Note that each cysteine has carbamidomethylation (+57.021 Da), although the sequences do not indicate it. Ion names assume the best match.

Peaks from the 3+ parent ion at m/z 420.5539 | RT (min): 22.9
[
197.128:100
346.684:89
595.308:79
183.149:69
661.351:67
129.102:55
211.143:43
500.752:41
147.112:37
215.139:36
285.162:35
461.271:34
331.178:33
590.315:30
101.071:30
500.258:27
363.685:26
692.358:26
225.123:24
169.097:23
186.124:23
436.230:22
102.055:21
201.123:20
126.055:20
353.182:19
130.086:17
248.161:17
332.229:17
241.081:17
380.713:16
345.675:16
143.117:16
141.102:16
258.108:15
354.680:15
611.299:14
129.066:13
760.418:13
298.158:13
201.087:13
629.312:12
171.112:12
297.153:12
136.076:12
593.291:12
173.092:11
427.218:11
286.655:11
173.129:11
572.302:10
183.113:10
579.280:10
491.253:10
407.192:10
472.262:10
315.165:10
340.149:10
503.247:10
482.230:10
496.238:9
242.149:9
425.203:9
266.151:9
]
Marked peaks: 101.07 Q immonium; 102.06 a1; 129.10 y1-H2O; 130.09 y1-NH3; 147.11 y1; 215.14 a2; 225.12 b2-H2O; 286.66 y5-H2O++; 297.15 internal EGK-H2O; 315.17 internal EGK; 331.18 y6++; 332.23 y3; 353.18 b3-H2O; 380.71 y7++; 436.23 y8-H2O++; 461.27 y4; 500.26 y9-H2O++; 500.75 y9-NH3++; 572.30 y5-H2O; 590.32 y5; 661.35 y6; 760.42 y7
Proposed sequence: ELQEVAEEGKK
Posterior probability: 0.99
Lower-ranked matches: nothing close
Molecular formula: C53H90N14O21
Bonds covered: 6 of 10
Protein: Uncharacterized protein (AXG93_4888s1070, A0A176VH96)
Protein's organism: Marchantia polymorpha
Precursor neutral mass: 1258.640 Da

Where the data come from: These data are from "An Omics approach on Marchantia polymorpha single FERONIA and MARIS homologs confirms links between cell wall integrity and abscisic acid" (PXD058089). The sample was sourced from Marchantia polymorpha. Sample conditions: run type: fraction series; material: thallus with rhizoids; pooled conditions: Tak-1, Tak-2, Mpfer-1, Mpmri-1; extract: strong cation exchange fractionation; fraction: SCX fraction 6. Enzyme used for proteolysis: trypsin. Spectra were recorded on Q Exactive Plus using HCD fragmentation.